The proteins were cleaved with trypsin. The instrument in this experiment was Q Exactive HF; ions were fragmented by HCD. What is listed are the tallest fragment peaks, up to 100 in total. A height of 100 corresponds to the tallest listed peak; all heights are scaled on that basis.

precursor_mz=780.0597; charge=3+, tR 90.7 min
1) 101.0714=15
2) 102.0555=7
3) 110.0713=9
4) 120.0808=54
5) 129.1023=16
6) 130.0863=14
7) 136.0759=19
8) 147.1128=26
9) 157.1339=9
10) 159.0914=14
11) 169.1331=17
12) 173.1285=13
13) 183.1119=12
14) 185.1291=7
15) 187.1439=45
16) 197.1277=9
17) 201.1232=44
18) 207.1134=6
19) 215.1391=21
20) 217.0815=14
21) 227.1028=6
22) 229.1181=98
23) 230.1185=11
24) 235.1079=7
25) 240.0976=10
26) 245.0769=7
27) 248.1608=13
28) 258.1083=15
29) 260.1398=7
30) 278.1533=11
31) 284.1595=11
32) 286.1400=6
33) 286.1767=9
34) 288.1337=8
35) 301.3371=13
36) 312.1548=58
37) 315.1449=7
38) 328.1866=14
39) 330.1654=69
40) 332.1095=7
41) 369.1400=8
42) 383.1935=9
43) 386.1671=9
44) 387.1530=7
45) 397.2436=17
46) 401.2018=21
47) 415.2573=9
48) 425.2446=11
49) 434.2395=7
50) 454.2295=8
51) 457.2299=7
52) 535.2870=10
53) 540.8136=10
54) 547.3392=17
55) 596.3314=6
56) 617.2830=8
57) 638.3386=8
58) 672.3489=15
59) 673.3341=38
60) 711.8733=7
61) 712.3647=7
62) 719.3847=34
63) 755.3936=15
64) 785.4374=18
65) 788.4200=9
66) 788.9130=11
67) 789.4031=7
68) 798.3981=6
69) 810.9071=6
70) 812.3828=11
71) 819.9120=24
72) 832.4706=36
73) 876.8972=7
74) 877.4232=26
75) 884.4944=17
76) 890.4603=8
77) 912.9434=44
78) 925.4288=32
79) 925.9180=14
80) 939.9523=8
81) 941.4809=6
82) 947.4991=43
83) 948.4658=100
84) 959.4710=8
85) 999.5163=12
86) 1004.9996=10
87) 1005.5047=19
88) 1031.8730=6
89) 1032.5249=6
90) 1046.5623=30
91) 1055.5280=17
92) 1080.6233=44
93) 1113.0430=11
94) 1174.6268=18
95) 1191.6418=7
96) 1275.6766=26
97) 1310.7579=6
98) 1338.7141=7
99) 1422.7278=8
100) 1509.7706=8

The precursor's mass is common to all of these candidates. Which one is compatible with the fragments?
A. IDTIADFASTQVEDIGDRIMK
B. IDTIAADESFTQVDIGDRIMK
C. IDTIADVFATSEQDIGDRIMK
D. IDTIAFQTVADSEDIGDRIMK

B fits best.

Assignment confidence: 0.99
Identified fragments: imm(Q) at 101.0714 | imm(E) at 102.0555 | imm(F) at 120.0808 | y_1-H2O at 129.1023 | y_1-NH3 at 130.0863 | y_1 at 147.1128 | IA-CO internal at 157.1339 | IA internal at 185.1291 | TI-CO internal at 187.1439 | TI-H2O internal at 197.1277 | a_2 at 201.1232 | SF-CO internal at 207.1134 | TI internal at 215.1391 | DT internal at 217.0815 | b_2 at 229.1181 | SF internal at 235.1079 | DE internal at 245.0769 | AAD internal at 258.1083 | y_2 at 278.1533 | DIG internal at 286.1400 | TIA internal at 286.1767 | b_3-H2O at 312.1548 | VDI internal at 328.1866 | b_3 at 330.1654 | DES internal at 332.1095 | AADE internal at 387.1530 | DTIA internal at 401.2018 | b_4-H2O at 425.2446 | y_4 at 547.3392 | y_11++ at 638.3386 | y_12++ at 711.8733 | y_6 at 719.3847 | y_13++ at 755.3936 | y_14-H2O++ at 810.9071 | y_14++ at 819.9120 | y_7 at 832.4706 | y_15++ at 877.4232 | y_16++ at 912.9434 | y_17-NH3++ at 939.9523 | y_8 at 947.4991 | y_17++ at 948.4658 | y_18++ at 1004.9996 | y_18++ M+1 at 1005.5047 | y_9 at 1046.5623 | y_19++ at 1055.5280 | y_20++ at 1113.0430 | y_10 at 1174.6268 | y_11 at 1275.6766 | y_12 at 1422.7278 | y_13 at 1509.7706